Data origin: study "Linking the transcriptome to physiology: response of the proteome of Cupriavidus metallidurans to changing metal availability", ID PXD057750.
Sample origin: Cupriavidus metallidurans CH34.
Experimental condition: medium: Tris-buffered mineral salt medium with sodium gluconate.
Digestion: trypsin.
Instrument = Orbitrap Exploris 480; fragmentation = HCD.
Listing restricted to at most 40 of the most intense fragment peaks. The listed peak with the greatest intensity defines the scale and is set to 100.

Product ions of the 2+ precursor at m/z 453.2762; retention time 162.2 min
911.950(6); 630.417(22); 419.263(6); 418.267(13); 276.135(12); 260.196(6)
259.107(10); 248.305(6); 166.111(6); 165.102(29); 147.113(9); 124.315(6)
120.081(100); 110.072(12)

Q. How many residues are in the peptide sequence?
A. It contains 8 residues.

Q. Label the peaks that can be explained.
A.
| m/z | ion |
|---|---|
| 147.113 | y1 +K |
| 260.196 | y2 +I |
| 418.267 | y4 +SA |
| 630.417 | y6 +LV |
| 276.135 | b2 +FQ |
| 259.107 | b2-NH3 |
| 120.081 | imm. F |

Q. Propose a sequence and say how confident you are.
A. FQLVSAIK
Chance of being right: 0.99